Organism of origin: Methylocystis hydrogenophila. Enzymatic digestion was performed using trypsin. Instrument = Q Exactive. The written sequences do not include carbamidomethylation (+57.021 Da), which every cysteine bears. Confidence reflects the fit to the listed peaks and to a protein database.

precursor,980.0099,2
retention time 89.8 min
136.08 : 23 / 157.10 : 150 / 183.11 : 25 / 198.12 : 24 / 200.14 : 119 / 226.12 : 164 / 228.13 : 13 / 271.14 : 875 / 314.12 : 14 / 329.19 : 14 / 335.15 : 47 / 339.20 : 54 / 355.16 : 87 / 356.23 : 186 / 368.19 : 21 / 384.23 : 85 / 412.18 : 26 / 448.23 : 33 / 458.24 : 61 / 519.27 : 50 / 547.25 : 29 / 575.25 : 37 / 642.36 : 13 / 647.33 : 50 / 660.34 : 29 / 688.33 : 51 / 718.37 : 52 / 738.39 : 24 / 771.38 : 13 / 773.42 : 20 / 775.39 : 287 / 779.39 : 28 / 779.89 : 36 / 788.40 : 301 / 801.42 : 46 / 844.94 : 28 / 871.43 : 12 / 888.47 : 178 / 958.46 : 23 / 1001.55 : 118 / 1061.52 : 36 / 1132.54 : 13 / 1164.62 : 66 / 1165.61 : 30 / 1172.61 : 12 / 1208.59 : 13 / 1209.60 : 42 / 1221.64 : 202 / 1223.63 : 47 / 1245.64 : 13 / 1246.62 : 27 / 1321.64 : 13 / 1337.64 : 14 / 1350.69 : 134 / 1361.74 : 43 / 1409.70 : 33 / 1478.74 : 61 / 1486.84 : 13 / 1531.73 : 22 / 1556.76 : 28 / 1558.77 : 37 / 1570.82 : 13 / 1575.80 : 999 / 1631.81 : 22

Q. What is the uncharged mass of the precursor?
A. It is 1958.005 Da, since (m/z − 1.00728) × 2 gives that value.

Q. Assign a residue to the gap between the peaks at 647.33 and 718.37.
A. The two peaks differ by 71.04; this matches alanine (A), residue mass 71.04.

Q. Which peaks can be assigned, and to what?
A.
ion	m/z
y2	335.15
y3	448.23
y4	519.27
y5	647.33
y6	718.37
y7	775.39
y8	888.47
y9	1001.55
y10	1164.62
y11	1221.64
y12	1350.69
y13	1478.74
y14	1575.80
y14^2+	788.40
y15^2+	844.94
b2	157.10
b3	271.14
b4	384.23
b9	958.46
y14-NH3	1558.77
y14-H2O^2+	779.39
y14-NH3^2+	779.89
a4	356.23
internal-PQ-CO	198.12
internal-NI-CO	200.14
internal-PQ	226.12
internal-NI	228.13
internal-IPQ	339.20
internal-PQE	355.16
internal-PQEG	412.18
internal-PQEGY	575.25
internal-PQEGYL	688.33
immonium Y	136.08

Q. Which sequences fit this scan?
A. GVNIPQEGYLLGAQALCR - 0.99

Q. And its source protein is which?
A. Aspartate aminotransferase family protein (EHO51_07060, A0A3G8MBA4, Methylocystis rosea), residues 201 to 218.